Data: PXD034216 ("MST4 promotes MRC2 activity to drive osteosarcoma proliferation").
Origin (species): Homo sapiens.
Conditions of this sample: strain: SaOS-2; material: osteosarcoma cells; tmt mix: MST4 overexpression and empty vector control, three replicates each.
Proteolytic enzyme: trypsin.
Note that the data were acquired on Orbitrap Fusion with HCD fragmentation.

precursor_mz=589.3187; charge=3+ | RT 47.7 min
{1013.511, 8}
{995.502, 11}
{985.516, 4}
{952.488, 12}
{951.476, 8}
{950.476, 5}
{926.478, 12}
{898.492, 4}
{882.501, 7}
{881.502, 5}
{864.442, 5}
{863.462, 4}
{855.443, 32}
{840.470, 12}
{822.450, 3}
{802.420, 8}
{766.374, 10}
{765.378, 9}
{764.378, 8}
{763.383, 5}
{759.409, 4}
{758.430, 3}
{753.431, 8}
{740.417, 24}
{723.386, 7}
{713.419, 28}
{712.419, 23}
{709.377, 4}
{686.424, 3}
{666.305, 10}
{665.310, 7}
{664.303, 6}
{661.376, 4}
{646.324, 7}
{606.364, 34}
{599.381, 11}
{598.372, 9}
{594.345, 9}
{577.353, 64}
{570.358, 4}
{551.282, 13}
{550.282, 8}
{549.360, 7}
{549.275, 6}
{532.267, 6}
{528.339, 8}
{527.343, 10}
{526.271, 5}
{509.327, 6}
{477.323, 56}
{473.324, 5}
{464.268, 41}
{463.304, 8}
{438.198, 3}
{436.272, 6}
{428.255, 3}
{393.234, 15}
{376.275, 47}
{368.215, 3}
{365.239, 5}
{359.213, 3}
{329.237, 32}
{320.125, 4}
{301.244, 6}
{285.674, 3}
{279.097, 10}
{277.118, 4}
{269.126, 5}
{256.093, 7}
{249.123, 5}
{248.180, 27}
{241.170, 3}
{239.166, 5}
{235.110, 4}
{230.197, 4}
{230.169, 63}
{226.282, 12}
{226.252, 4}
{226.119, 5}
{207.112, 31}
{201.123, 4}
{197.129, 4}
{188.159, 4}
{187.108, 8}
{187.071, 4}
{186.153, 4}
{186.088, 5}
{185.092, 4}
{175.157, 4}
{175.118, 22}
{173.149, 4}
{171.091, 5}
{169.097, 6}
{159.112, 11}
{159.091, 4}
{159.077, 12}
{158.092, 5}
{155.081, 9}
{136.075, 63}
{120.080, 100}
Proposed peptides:
1) (+229.16)-YALYDASFETK(+229.16)	secure, 99%
Formula: C77[13C]8H126N14[15N]2O24 | Calculated monoisotopic mass: 1764.9340 Da | Error: +0.2 ppm | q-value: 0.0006 | From protein: Destrin (DSTN, P60981) | Order taken from the database: none
Explained peaks: F immonium at 120.080, Y immonium at 136.075, internal-AS at 159.077, internal-DA at 187.071, cleaved tag at 230.169, y2++ at 239.166, internal-FE-CO at 249.123, internal-FE at 277.118, internal-YD at 279.097, a1 at 365.239, y4-H2O++ at 368.215, y1 at 376.275, b1 at 393.234, a2 at 436.272, b2 at 464.268, y2 at 477.323, a3 at 549.360, b3 at 577.353, y3 at 606.364, a4 at 712.419, b4 at 740.417, y4 at 753.431, y5-H2O at 822.450, y5 at 840.470, b5 at 855.443, b6 at 926.478, a7 at 985.516, b7-H2O at 995.502, b7 at 1013.511